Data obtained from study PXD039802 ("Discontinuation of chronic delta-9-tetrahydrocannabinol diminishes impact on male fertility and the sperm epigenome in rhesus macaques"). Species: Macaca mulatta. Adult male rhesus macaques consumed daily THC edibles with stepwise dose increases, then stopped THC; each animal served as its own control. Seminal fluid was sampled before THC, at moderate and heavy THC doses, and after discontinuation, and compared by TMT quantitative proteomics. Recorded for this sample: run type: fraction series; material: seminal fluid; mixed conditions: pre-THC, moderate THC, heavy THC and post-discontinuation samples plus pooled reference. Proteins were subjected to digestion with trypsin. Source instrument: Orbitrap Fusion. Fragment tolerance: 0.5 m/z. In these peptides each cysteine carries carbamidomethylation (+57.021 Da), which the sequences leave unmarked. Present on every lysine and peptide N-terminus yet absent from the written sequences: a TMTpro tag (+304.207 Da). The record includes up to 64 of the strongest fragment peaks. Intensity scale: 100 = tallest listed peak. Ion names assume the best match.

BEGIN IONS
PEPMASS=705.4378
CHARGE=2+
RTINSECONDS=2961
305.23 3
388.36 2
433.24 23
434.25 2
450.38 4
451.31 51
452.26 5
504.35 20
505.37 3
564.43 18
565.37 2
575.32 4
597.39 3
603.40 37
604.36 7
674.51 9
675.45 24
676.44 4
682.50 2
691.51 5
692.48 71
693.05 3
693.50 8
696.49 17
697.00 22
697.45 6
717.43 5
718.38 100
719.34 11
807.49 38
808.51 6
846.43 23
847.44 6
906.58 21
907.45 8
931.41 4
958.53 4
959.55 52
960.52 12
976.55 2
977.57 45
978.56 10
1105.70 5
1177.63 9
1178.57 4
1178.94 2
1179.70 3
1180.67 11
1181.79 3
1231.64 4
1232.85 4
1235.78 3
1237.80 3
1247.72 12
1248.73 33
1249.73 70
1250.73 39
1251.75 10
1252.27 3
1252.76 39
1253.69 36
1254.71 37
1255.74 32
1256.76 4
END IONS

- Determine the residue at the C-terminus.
  That is lysine (K).

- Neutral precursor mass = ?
  1408.861 Da, obtained as 2 × (m/z − 1.00728).

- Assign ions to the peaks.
  451.31 y1, 564.43 y2, 692.48 y3, 807.49 y4, 906.58 y5, 977.57 y6, 433.24 b1, 504.35 b2, 603.40 b3, 718.38 b4, 846.43 b5, 959.55 b6, 674.51 y3-H2O, 675.45 y3-NH3, 575.32 a3, 696.49 parent-H2O²⁺, 452.26 y1+i, 505.37 b2+i, 565.37 y2+i, 604.36 b3+i, 676.44 y3-NH3+i, 719.34 b4+i, 808.51 y4+i, 847.44 b5+i, 907.45 y5+i, 978.56 y6+i

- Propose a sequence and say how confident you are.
  QAVDQIK 0.99

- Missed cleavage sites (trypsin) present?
  It has none.

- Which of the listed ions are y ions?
  y1, y2, y3, y4, y5 and y6.

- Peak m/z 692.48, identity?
  mz=692.48; ion=y3; description=the last 3 residues (QIK), charge 1+